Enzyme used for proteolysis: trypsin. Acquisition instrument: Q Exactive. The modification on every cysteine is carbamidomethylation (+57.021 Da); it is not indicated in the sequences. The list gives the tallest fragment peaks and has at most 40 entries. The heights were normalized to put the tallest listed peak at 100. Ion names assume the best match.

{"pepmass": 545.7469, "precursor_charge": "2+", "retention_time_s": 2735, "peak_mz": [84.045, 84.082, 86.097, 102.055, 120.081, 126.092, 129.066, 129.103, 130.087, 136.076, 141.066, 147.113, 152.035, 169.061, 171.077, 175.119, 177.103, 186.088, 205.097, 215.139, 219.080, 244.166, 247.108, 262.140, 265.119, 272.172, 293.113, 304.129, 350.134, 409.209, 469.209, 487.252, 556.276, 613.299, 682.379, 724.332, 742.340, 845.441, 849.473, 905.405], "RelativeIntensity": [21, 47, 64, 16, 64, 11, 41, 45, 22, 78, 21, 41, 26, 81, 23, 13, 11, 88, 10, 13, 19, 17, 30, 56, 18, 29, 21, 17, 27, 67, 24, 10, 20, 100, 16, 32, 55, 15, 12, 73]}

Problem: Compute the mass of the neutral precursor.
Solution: 1089.479 Da [(m/z − 1.00728) × 2].

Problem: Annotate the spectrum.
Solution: 147.11 (y1), 262.14 (y2), 409.21 (y3), 556.28 (y4), 613.30 (y5), 742.34 (y6), 905.41 (y7), 186.09 (b2), 129.10 (y1-18), 130.09 (y1-17), 724.33 (y6-18), 169.06 (b2-17), 177.10 (internal GF-28), 205.10 (internal GF), 265.12 (internal YE-28), 293.11 (internal YE), 350.13 (internal YEG), 84.05 (immonium E-18), 84.08 (immonium K-17), 102.06 (immonium E), 120.08 (immonium F), 136.08 (immonium Y)

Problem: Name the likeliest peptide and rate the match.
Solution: GQYEGFFDK
Estimated probability: 99%
Runners-up: none found

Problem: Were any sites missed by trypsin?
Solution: No site was missed.

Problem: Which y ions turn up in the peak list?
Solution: y1, y2, y3, y4, y5, y6 and y7.

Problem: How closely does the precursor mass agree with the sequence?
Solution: Calc. m/z 545.7456, error +2.3 ppm.

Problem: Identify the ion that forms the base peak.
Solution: Identity of m/z 613.299: y5 - the last 5 residues (GFFDK), charge 1+.